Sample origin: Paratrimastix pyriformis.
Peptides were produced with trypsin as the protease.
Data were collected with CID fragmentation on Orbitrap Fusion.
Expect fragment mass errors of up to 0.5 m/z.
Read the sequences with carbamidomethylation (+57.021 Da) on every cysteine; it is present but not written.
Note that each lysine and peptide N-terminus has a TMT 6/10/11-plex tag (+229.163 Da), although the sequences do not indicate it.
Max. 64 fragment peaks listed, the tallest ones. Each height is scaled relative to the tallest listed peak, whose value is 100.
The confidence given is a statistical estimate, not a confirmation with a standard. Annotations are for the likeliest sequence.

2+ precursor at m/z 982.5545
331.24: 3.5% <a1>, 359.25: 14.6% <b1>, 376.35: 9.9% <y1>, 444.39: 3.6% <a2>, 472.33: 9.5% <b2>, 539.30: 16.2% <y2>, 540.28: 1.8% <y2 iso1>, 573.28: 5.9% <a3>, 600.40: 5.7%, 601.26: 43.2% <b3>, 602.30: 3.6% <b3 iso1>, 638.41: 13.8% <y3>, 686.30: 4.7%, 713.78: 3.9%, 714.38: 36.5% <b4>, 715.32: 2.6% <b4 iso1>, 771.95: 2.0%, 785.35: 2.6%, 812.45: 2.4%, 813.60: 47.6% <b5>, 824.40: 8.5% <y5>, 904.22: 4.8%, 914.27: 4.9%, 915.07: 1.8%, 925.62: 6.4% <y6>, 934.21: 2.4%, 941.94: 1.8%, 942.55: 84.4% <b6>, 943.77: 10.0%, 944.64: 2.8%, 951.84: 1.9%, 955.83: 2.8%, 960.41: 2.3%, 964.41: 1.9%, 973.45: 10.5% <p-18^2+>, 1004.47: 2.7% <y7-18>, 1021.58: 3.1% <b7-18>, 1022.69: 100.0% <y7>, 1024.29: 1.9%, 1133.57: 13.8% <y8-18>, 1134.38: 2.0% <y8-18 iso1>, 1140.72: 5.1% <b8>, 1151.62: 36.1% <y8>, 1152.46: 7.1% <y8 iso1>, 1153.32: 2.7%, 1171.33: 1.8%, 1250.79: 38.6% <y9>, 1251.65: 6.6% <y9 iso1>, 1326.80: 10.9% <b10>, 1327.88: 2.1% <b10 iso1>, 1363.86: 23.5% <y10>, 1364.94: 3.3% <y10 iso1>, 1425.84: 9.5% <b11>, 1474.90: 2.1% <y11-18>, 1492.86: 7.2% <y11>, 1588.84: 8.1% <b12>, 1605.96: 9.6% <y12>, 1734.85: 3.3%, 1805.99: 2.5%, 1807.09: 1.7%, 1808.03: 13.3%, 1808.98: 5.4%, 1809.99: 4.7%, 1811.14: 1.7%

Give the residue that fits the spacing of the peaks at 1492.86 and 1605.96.
Observed difference: 113.10. Matching residue: leucine or isoleucine (L/I). Residue mass: 113.08.

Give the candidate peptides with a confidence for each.
- ELEIVEPTGEVYK (prob. 0.99)

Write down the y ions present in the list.
y1, y2, y3, y5, y6, y7, y8, y9, y10, y11 and y12.